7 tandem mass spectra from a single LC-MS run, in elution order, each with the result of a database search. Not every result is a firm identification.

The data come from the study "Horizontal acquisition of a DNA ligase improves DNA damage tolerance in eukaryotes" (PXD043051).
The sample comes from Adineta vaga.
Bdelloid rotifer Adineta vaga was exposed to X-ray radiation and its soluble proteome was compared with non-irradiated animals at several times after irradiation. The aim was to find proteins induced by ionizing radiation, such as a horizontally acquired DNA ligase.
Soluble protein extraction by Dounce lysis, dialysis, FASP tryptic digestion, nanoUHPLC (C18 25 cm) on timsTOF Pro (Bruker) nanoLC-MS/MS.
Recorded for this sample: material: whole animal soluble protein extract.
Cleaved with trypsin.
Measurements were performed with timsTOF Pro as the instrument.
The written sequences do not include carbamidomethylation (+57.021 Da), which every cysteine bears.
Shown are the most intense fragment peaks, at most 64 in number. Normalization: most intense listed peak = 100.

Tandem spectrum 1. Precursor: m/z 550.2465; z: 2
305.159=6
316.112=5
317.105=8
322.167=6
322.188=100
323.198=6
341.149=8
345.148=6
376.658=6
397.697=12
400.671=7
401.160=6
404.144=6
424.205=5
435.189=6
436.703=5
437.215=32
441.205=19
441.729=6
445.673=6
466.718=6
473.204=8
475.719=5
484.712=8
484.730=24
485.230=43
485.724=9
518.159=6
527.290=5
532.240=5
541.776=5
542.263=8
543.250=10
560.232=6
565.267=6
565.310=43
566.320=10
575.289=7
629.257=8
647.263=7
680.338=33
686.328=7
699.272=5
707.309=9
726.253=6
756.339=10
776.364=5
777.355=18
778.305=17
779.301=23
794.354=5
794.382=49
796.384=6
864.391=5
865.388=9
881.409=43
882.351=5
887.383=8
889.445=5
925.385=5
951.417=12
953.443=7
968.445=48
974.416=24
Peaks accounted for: y2 = 322.188 | y6 = 794.382 | y8 = 968.445 | y7 = 881.409 | y4 = 565.310 | y5 = 680.338 | y3 = 437.215 | y8^2 = 484.730 | y7^2 = 441.205 | y6-NH3 = 777.355 | b7 = 778.305 | y8-NH3 = 951.417 | y6^2 = 397.697 | NDKD internal = 473.204 | y2-NH3 = 305.159 | SSND internal = 404.144 | b5-NH3 = 518.159 | y8-H2O^2 = 475.719 | y6-H2O = 776.364 | y7-NH3 = 864.391
Hits: {"MSSNDKDFR": 0.99}
Precursor error: +1.9 ppm
Cleavages seen: 7 of 8
Observed mass: 1098.478 Da

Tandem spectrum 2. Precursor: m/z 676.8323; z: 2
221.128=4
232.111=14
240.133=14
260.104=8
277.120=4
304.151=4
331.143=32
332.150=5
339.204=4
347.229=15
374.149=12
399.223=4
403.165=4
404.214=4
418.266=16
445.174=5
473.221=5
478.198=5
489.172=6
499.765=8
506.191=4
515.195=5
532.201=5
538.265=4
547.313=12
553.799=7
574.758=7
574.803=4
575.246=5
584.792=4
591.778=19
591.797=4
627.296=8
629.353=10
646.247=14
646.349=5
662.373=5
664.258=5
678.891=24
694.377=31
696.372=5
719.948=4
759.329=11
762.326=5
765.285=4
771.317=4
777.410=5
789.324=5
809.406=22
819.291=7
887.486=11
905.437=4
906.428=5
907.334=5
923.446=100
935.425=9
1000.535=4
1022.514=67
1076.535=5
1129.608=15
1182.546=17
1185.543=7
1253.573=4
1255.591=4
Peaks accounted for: y8 = 923.446 | y9 = 1022.514 | b3 = 331.143 | y6 = 694.377 | y7 = 809.406 | y10^2 = 591.778 | y10 = 1182.546 | y4 = 418.266 | y3 = 347.229 | CVN internal = 374.149 | y5 = 547.313 | y11^2 = 627.296 | b7-NH3 = 789.324 | y8-NH3 = 906.428 | y11 = 1253.573 | NDFE internal = 506.191 | FE internal = 277.120 | y8-H2O = 905.437
Hits: {"VACVNDFEASIK": 0.99}
Precursor error: +4.3 ppm
Cleavages seen: 9 of 11
Observed mass: 1351.650 Da

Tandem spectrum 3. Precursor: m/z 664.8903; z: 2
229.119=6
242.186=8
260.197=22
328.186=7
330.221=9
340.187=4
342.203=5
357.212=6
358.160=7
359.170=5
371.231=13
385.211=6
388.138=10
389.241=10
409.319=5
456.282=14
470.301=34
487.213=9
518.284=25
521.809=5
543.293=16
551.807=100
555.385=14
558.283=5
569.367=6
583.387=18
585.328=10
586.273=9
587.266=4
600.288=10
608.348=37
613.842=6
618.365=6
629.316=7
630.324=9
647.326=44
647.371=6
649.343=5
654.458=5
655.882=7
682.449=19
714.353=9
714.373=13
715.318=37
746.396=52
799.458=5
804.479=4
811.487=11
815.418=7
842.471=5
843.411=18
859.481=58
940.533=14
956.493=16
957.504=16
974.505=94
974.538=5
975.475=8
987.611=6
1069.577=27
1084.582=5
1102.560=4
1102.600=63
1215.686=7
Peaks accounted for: y9^2 = 551.807 | y8 = 974.505 | y9 = 1102.600 | y7 = 859.481 | y6 = 746.396 | y5 = 647.326 | y10^2 = 608.348 | b4 = 470.301 | b9 = 1069.577 | y4 = 518.284 | y2 = 260.197 | b6 = 682.449 | b5 = 583.387 | y8-H2O iso1 = 957.504 | y9-NH3^2 = 543.293 | y8-H2O = 956.493 | b8 = 940.533 | a5 = 555.385 | KDLV internal = 456.282 | y3-H2O = 371.231 | b7 = 811.487 | EEE internal = 388.138 | y3 = 389.241 | y2-H2O = 242.186 | VEE internal = 358.160 | DLV internal = 328.186 | y5-H2O = 629.316 | y10 = 1215.686 | p-H2O^2 = 655.882 | DL internal = 229.119 | LKD internal = 357.212 | a6 = 654.458 | y9-H2O = 1084.582 | LVE internal = 342.203
Hits: {"LLKDLVEEEIK": 0.99}
Precursor error: +4.6 ppm
Cleavages seen: 9 of 10
Observed mass: 1327.766 Da

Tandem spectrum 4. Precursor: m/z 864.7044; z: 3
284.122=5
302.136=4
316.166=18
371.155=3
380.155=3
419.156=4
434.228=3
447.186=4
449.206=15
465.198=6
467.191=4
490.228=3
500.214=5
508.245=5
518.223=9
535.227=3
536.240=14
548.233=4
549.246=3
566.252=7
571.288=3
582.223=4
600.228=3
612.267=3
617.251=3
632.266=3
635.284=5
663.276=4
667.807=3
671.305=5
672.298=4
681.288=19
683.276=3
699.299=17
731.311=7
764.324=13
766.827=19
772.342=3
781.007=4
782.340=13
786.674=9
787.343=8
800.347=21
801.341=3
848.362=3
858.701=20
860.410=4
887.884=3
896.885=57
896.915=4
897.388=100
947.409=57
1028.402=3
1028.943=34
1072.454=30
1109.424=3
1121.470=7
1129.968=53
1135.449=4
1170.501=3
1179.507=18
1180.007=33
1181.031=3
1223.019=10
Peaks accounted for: b8 = 897.388 | y14^2 = 896.885 | y15^2 = 947.409 | y18^2 = 1129.968 | y16^2 = 1028.943 | y19^2 iso1 = 1180.007 | y17^2 = 1072.454 | b7 = 800.347 | p-H2O^3 = 858.701 | b6-H2O = 681.288 | y12^2 = 766.827 | b3-H2O = 316.166 | y19^2 = 1179.507 | b6 = 699.299 | b4 = 449.206 | b5 = 536.240 | b7-H2O = 782.340 | y20^2 = 1223.019 | b5-H2O = 518.223 | y19^3 = 786.674 | y18-NH3^2 = 1121.470 | y6 = 731.311 | VDSY internal = 465.198 | a5 = 508.245 | a6 = 671.305 | SVD internal = 302.136 | y5 = 571.288 | y4 = 434.228 | y14-H2O^2 = 887.884 | y13^2 = 848.362 | y19-H2O^2 = 1170.501 | y8 = 1028.402
Hits: {"FSVDSYTPYPYMICHCHADTK": 0.99}
Precursor error: -0.2 ppm
Cleavages seen: 13 of 20
Observed mass: 2591.091 Da

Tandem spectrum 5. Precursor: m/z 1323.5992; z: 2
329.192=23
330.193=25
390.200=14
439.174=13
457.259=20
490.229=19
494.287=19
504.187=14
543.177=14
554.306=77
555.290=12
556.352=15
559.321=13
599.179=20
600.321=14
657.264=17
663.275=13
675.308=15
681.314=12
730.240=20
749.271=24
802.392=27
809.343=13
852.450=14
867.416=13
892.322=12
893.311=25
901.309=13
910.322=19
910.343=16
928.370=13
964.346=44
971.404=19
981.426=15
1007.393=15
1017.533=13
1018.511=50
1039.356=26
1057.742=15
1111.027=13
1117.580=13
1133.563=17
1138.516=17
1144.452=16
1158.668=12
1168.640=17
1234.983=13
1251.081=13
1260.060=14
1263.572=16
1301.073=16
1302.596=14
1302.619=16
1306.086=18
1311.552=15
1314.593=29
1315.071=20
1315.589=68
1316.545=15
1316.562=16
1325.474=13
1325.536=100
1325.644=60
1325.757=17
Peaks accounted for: y5 = 554.306 | b8-NH3 = 964.346 | p-H2O^2 = 1314.593 | b7-NH3 = 893.311 | y3 = 329.192 | p-NH3^2 = 1315.071 | y4 = 457.259 | b6-NH3 = 730.240 | b7 = 910.343 | b9 = 1144.452 | y9 = 1017.533 | y22-NH3^2 = 1251.081 | b7-H2O = 892.322
Hits: {"QTENNCYAYGTDIVTNTFPQPGR": 0.60, "something unlisted": 0.40}
Observed mass: 2645.184 Da

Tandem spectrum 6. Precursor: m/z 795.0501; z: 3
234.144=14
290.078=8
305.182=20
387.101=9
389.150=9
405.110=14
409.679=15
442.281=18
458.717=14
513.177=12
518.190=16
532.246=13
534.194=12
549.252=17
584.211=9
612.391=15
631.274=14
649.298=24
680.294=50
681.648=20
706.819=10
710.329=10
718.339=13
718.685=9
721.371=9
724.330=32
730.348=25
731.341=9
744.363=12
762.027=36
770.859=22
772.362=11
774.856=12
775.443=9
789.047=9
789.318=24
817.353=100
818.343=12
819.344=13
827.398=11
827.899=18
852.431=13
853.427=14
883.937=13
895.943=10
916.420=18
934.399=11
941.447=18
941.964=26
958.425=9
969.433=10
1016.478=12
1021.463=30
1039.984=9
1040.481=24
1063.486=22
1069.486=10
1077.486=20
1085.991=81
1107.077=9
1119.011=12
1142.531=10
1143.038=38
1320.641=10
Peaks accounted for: y7 = 817.353 | y18^2 = 1085.991 | y6 = 680.294 | y19^3 = 762.027 | y18^3 = 724.330 | y17^2 = 1021.463 | b6 = 730.348 | y11^2 = 649.298 | y9 = 1063.486 | y13^2 = 770.859 | y3 = 305.182 | y18-NH3^2 = 1077.486 | y14^2 iso1 = 827.899 | y16^2 = 941.447 | y8 = 916.420 | y5 = 549.252 | LECD internal = 518.190 | y2 = 234.144 | ECD internal = 405.110 | y8^2 = 458.717 | y9^2 = 532.246 | y15^2 = 883.937 | b14^2 = 852.431 | b19^2 = 1119.011 | HMED internal = 513.177 | y14^2 = 827.398 | y12^2 = 706.819 | y19^2 = 1142.531 | b11 = 1320.641 | b17^2 = 1039.984 | p-H2O^3 = 789.047 | CDI internal = 389.150 | EC internal = 290.078
Hits: {"VLECDIIKDYAFVHMEDASK": 0.99}
Precursor error: +2.1 ppm
Cleavages seen: 17 of 19
Observed mass: 2382.128 Da

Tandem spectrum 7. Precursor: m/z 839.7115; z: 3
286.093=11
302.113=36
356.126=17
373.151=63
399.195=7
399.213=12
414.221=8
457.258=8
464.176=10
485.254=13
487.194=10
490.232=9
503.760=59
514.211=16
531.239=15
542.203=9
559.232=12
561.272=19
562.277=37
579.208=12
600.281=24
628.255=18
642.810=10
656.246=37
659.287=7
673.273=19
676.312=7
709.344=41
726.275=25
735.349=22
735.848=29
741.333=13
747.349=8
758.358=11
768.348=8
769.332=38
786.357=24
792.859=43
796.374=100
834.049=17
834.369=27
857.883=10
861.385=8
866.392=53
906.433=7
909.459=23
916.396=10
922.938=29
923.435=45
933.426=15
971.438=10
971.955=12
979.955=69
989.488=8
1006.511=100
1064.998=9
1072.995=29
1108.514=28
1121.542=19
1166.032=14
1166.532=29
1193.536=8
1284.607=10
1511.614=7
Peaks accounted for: y8 = 1006.511 | y6 = 796.374 | y16^2 = 979.955 | b3 = 373.151 | y8^2 = 503.760 | y14^2 = 866.392 | y15^2 iso1 = 923.435 | y13^2 = 792.859 | y5 = 709.344 | b6-NH3 = 769.332 | y4 = 562.277 | b5-NH3 = 656.246 | b2 = 302.113 | y17^2 = 1072.995 | y19^2 iso1 = 1166.532 | y12^2 iso1 = 735.848 | y15^2 = 922.938 | y18^2 = 1108.514 | b6 = 786.357 | y7 = 909.459 | y12^2 = 735.349 | b5 = 673.273 | y9^2 = 561.272 | y9 = 1121.542 | p-NH3^3 = 834.049 | a4 = 531.239 | b7 = 933.426 | y19^2 = 1166.032 | AWNL internal = 485.254 | y3 = 399.213 | b4 = 559.232 | a6 = 758.358 | y10 = 1284.607 | DGQY internal = 464.176 | y10^2 = 642.810 | DAWN internal = 487.194 | y14-NH3^2 = 857.883 | b7-NH3 = 916.396 | y16-NH3^2 = 971.438 | NLFD internal = 490.232 | y8-NH3 = 989.488 | b6-H2O = 768.348 | b12 = 1511.614
Hits: {"WDAWNLFDGQYDPISFYSHR": 0.99}
Precursor error: -2.3 ppm
Cleavages seen: 16 of 19
Source protein: Alpha-L-fucosidase (EDS130_LOCUS39495, A0A815K9J9)
Protein positions: 35-54
Observed mass: 2516.113 Da